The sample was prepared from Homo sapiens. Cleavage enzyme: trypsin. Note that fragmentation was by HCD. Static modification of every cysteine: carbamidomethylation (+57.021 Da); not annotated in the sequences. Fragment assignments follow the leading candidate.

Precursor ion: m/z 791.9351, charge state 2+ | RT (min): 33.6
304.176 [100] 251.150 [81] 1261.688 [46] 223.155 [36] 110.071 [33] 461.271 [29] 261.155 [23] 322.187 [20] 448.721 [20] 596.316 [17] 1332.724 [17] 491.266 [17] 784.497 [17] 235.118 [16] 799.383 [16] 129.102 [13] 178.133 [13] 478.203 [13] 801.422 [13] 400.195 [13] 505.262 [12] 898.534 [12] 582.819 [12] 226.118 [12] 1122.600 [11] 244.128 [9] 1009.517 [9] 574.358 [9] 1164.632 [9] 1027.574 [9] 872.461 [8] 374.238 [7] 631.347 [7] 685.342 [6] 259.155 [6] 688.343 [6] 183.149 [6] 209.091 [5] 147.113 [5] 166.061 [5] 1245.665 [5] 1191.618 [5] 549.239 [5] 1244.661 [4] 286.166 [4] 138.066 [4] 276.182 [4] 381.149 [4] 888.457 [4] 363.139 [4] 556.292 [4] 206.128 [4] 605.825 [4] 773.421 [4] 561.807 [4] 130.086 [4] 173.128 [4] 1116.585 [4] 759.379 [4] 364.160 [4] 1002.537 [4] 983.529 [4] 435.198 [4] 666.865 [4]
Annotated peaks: 147.113 y1, 261.155 y2, 374.238 y3, 461.271 y4, 574.358 y5, 784.497 y7, 898.534 y8, 1027.574 y9, 1164.632 y10, 582.819 y10++, 1261.688 y11, 631.347 y11++, 1332.724 y12, 666.865 y12++, 251.150 b2, 322.187 b3, 556.292 b5, 685.342 b6, 799.383 b7, 400.195 b7++, 448.721 b8++, 1009.517 b9, 505.262 b9++, 1122.600 b10, 561.807 b10++, 129.102 y1-H2O, 130.086 y1-NH3, 244.128 y2-NH3, 1244.661 y11-NH3, 304.176 b3-H2O, 1191.618 b11-H2O, 596.316 b11-H2O++, 223.155 a2, 235.118 int PH, 363.139 int HEN-H2O, 364.160 int PHE, 381.149 int HEN, 435.198 int APHE, 478.203 int PHEN, 688.343 int PHENPI, 110.071 immonium H, 1245.665 y11-NH3 M+1
Suggested sequence: HLAPHENPIISLNK - near certain
Modified residues: none
Theoretical neutral mass: 1581.8627 Da
Cleavages seen: 12 of 13
Protein: Ras association domain-containing protein 8 (RASSF8, Q8NHQ8)
Residues: 52-65
Order taken from the database: H1-L2